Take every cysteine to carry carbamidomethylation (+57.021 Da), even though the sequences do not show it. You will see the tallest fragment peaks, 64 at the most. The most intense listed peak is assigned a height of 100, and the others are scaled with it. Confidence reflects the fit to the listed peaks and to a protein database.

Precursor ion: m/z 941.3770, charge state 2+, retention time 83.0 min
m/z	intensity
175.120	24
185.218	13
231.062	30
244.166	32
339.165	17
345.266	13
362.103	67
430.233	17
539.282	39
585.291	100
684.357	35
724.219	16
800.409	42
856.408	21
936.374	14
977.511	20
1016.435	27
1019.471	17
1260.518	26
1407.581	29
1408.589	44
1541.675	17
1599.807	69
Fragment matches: 231.062 [b2+] | 244.166 [y2+] | 362.103 [b3+] | 585.291 [y5+] | 684.357 [y6+] | 856.408 [y8+] | 1016.435 [y9+] | 1260.518 [y11+] | 1407.581 [y12+] | 1408.589 [y12+ iso1]
Best hit: DDMIFEDCGDVPS[Formyl]EPK
Est. probability: 85%
Formula: C78H116N18O32S2 | Mass error: -2.7 ppm | Backbone bonds with an ion: 9 of 15 | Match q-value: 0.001 | Taxon: Homo sapiens | Neutral mass: 1880.739 Da | Order not fixed by the main ion series: E6-D7, G9-D10, P12-E14, P15-K16

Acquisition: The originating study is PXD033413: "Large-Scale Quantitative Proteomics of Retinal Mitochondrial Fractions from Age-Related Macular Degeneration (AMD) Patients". The analysed material came from Homo sapiens. Sample conditions: material: retinal pigment epithelium, organelle-enriched fraction; clinical group: no AMD (Minnesota Grading System stage 1). The enzyme used for digestion was trypsin. Instrument: Orbitrap Fusion Lumos.